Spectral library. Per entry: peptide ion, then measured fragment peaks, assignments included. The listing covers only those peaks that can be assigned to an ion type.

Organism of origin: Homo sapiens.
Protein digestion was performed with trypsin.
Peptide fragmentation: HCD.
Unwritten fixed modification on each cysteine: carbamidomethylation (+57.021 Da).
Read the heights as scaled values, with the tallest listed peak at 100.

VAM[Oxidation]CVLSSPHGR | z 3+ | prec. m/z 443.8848
143.118	27	a(2)
171.113	24	b(2)
175.119	12	y(1)
185.104	5	y(3)++
185.165	6	internal-VL-CO
213.160	3	internal-VL
219.081	10	internal-AM[Oxidation]
232.112	37	internal-CV-CO
232.140	19	y(2)
233.630	20	y(4)++
260.106	21	internal-CV
277.144	7	y(5)++
308.073	23	internal-M[Oxidation]C
318.149	8	b(3)
320.661	8	y(6)++
369.200	18	y(3)
373.191	4	internal-CVL
377.204	18	y(7)++
379.109	7	internal-AM[Oxidation]C
407.143	22	internal-M[Oxidation]CV
410.861	12	y(11)+++
422.551	8	parent-CH4SO+++
426.738	8	y(8)++
449.230	3	y(4)-NH3
450.184	5	a(4)
466.252	64	y(4)
478.177	8	b(4)
498.243	6	y(9)-NH3++
506.754	25	y(9)++
520.227	3	internal-M[Oxidation]CVL
548.273	7	y(10)-CH4SO++
553.284	38	y(5)
577.249	8	b(5)
580.271	16	y(10)++
583.792	7	y(11)-CH4SO++
615.787	12	y(11)++
622.306	5	y(6)-H2O
640.316	100	y(6)
753.400	90	y(7)
852.469	27	y(8)
1012.498	23	y(9)
Estimated confidence: 99%

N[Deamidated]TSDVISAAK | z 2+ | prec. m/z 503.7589
129.103	20	y(1)-H2O
130.088	10	y(1)-NH3
143.083	15	internal-AA
147.114	19	y(1)
185.167	11	internal-VI-CO
189.089	49	a(2)
199.073	18	b(2)-H2O
203.068	5	internal-SD
213.161	5	internal-VI
217.083	36	b(2)
218.152	17	y(2)
286.105	15	b(3)-H2O
289.189	16	y(3)
302.137	10	internal-SDV
376.222	47	y(4)
401.134	9	b(4)-H2O
419.144	8	b(4)
489.307	52	y(5)
494.756	5	parent-H2O++
518.214	5	b(5)
588.377	37	y(6)
703.403	45	y(7)
772.421	5	y(8)-H2O
790.436	100	y(8)
891.479	5	y(9)
Estimated confidence: 99%